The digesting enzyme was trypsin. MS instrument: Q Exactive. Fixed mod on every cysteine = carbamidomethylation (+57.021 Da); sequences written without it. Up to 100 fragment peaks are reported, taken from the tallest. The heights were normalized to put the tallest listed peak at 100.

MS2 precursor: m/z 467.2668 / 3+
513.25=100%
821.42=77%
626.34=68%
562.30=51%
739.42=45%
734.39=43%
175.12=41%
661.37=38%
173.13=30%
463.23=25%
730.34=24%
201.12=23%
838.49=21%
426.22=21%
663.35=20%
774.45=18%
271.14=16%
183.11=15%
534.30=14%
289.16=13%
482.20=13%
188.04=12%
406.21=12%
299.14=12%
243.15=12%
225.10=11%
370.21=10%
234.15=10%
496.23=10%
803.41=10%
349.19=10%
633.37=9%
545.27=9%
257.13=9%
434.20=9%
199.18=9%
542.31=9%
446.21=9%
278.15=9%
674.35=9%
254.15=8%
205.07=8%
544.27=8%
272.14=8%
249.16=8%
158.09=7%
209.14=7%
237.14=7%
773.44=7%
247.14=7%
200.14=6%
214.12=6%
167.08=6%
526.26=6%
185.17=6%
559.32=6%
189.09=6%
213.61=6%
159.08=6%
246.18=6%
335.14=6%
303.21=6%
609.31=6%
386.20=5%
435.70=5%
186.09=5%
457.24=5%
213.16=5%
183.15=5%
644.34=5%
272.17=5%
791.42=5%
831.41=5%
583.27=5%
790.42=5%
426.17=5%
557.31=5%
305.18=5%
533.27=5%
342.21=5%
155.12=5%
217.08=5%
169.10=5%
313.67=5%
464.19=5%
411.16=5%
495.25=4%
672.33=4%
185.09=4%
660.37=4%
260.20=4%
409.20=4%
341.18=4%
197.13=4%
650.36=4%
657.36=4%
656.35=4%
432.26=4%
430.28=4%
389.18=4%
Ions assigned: y4 (513.25), y5 (626.34), b6 (562.30), y6 (739.42), y1 (175.12), b7 (661.37), int IS-CO (173.13), b5 (463.23), int IS (201.12), y7 (838.49), y3 (426.22), b8 (774.45), int GGGV (271.14), int IS-H2O (183.11), a6 (534.30), y2 (289.16), b4 (406.21), int SH (225.10), y6²⁺ (370.21), y4-NH3 (496.23), b3 (349.19), a7 (633.37), b6-NH3 (545.27), y4²⁺ (257.13), b5-NH3 (446.21), y2-NH3 (272.14), y1-NH3 (158.09), int GGV (214.12), int VL-CO (185.17), y3²⁺ (213.61), int YGGG (335.14), y5-NH3 (609.31), int VL (213.16), b7-NH3 (644.34), y5²⁺ (313.67), y4-H2O (495.25), y3-NH3 (409.20), b4-NH3 (389.18)
Top hit: KYGGGVVLISHNR [99%]
Chemical formula: C62H102N20O17
Calculated monoisotopic mass: 1398.7732 Da
Mass error: +3.8 ppm
Intensity explained: 57%
Measured neutral mass: 1398.779 Da
Residues the ladder does not order: K1-G3